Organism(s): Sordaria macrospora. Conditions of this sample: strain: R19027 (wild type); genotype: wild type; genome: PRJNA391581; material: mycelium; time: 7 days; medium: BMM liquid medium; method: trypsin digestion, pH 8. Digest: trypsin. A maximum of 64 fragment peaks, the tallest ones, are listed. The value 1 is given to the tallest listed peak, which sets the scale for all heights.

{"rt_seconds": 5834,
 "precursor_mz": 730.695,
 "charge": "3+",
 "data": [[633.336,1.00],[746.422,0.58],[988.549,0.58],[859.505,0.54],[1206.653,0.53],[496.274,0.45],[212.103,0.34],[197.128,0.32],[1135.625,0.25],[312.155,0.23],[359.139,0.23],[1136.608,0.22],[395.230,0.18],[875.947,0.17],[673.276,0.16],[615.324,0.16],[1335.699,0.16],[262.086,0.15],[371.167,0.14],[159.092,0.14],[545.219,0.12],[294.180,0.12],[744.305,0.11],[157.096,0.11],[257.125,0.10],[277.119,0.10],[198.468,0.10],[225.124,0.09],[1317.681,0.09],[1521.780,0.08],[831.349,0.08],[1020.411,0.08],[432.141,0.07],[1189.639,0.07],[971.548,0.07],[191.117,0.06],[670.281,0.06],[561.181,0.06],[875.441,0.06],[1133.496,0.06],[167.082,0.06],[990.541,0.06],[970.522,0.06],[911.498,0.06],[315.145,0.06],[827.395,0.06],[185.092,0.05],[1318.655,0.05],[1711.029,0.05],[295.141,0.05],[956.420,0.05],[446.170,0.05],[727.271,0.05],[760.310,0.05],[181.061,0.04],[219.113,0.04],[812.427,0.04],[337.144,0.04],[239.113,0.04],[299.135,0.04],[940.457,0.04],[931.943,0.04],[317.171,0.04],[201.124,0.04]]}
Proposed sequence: (-17.03)-QISPNM(+15.99)WQAFELIHTTFK [0.99]
Explained intensity: 76% | Bonds covered: 12 of 17 | Protein match: Importin N-terminal domain-containing protein (SMACR_05388, A0A8S8ZIZ8) | Residues: 691-708 | Organism: Sordaria macrospora
Assignments: {"157.10": "internal-SP-CO", "159.09": "W immonium", "167.08": "internal-SP-H2O", "185.09": "internal-SP", "191.12": "internal-AF-CO", "197.13": "a2", "201.12": "internal-IS", "212.10": "internal-PN", "219.11": "internal-AF", "225.12": "b2", "239.11": "internal-HT", "262.09": "internal-NM(+15.99)", "277.12": "internal-FE", "294.18": "y2", "299.14": "internal-SPN", "312.16": "b3", "315.15": "internal-WQ", "317.17": "y5++", "359.14": "internal-PNM(+15.99)", "395.23": "y3", "446.17": "internal-SPNM(+15.99)", "496.27": "y4", "545.22": "internal-PNM(+15.99)W", "615.32": "y5-H2O", "633.34": "y5", "670.28": "b6", "673.28": "internal-PNM(+15.99)WQ", "746.42": "y6", "859.51": "y7", "970.52": "y8-H2O", "988.55": "y8", "1135.63": "y9", "1189.64": "y10-NH3", "1206.65": "y10", "1317.68": "y11-NH3"}